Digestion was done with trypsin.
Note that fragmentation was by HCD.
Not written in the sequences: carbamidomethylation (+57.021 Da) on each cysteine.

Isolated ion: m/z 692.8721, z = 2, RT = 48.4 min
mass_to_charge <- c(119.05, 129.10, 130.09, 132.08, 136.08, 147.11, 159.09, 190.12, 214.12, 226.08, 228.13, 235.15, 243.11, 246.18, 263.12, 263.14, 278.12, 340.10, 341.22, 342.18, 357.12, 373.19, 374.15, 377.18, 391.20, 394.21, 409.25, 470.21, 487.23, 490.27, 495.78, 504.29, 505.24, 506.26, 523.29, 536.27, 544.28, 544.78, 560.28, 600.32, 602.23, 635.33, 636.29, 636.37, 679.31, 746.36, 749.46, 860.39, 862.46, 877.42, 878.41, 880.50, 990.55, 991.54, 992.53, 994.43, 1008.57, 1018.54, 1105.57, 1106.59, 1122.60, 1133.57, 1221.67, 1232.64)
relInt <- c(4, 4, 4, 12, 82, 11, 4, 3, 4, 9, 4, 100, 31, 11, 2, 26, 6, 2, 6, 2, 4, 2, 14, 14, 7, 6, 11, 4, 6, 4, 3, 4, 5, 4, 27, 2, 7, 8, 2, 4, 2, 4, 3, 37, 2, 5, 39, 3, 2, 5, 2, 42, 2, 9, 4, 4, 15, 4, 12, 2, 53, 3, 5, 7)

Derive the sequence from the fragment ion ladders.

The precursor has m/z 692.8721 and charge 2+, which gives a neutral mass of 1383.730 Da.

y ladder, read from the C-terminal end, beginning with water plus a proton (19.018):
y1 147.11: +128.09 = K
y2 246.18: +99.07 = V
y3 409.25: +163.07 = Y
y4 523.29: +114.04 = N
y5 636.37: +113.08 = L/I
y6 749.46: +113.09 = L/I
y7 880.50: +131.04 = M
y8 1008.57: +128.07 = Q
y9 1122.60: +114.03 = N
y10 1221.67: +99.07 = V
Final y -> MH+: 163.07 = Y

The b-ion series, read from the N-terminus, with a start of 1.007 (one proton):
b2 263.14: +262.13 = a gap (could be V + Y, in either order)
b3 377.18: +114.04 = N
b4 505.24: +128.06 = Q
b5 636.29: +131.05 = M
b7 862.46: +226.17 = a gap consistent with L/I + L/I

The peptide in the match is YVNQMIINYVK, at 1383.722 Da by calculation. The ladders do not distinguish L from I.

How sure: 99%
Labelled peaks: 129.10 y1-18, 130.09 y1-17, 136.08 Imm-Y, 147.11 y1, 214.12 internal-VN, 228.13 internal-IN, 235.15 a2, 243.11 internal-NQ, 246.18 y2, 263.14 b2, 278.12 internal-NY, 341.22 internal-IIN, 342.18 internal-VNQ, 374.15 internal-NQM, 377.18 b3, 391.20 internal-INY, 409.25 y3, 487.23 b4-18, 490.27 internal-INYV, 504.29 internal-IINY, 505.24 b4, 506.26 y4-17, 523.29 y4, 636.29 b5, 636.37 y5, 749.46 y6, 862.46 b7, 880.50 y7, 991.54 y8-17, 1008.57 y8, 1105.57 y9-17, 1122.60 y9, 1221.67 y10